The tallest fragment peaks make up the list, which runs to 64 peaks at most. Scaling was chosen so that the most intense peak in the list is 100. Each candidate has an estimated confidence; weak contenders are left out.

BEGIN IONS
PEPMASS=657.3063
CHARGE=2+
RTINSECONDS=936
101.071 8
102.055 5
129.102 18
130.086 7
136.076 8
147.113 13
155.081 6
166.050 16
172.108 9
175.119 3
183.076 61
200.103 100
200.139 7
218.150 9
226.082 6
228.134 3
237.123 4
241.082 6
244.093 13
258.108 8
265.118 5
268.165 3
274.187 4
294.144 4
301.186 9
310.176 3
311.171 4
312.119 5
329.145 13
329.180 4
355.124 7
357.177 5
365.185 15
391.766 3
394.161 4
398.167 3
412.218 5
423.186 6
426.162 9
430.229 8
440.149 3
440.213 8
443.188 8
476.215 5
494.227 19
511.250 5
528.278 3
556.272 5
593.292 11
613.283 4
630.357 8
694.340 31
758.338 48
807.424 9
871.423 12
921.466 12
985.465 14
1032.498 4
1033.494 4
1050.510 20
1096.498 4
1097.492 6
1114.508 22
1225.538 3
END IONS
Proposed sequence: AQENITYEM(+15.99)AK
Assignment confidence: high, 99%
Mass error: +0.9 ppm
Matched intensity: 84%
Backbone bonds with an ion: 8 of 10
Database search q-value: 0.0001
Taxon: Acetivibrio thermocellus
Order not shown by the fragments: A1-Q2, T6-Y7
Ion assignments:
immonium Q 101.071
immonium E 102.055
y1-H2O+ 129.102
y1-NH3+ 130.086
immonium Y 136.076
y1+ 147.113
a2+ 172.108
b2-NH3+ 183.076
b2+ 200.103
y2-H2O+ 200.139
y2+ 218.150
EN-H2O internal 226.082
NI internal 228.134
TY-CO internal 237.123
EN internal 244.093
QE internal 258.108
TY internal 265.118
y3-CH4SO+ 301.186
NIT-H2O internal 311.171
b3-NH3+ 312.119
b3+ 329.145
NIT internal 329.180
ENI internal 357.177
y3+ 365.185
TYE internal 394.161
b4-NH3+ 426.162
y4-CH4SO+ 430.229
YEM(+15.99) internal 440.149
b4+ 443.188
y4-H2O+ 476.215
y4+ 494.227
a5+ 528.278
b5+ 556.272
y5-CH4SO+ 593.292
y6-CH4SO+ 694.340
y6+ 758.338
y7-CH4SO+ 807.424
y7+ 871.423
y8-CH4SO+ 921.466
y8+ 985.465
y9-CH4SO+ 1050.510
y9-H2O+ 1096.498
y9+ 1114.508
y10-NH3+ 1225.538

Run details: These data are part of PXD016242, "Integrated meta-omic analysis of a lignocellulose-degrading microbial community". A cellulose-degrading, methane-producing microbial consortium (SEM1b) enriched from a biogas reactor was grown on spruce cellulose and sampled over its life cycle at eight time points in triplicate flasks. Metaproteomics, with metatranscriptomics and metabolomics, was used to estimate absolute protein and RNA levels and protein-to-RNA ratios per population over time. Sample conditions: organism: SEM1b microbial consortium (Ruminiclostridium thermocellum, Coprothermobacter proteolyticus, Methanothermobacter thermautotrophicus and others); material: cells from culture; medium: spruce cellulose medium; time: 23 h. The digest was prepared with trypsin. Instrument = Q Exactive; fragmentation = HCD.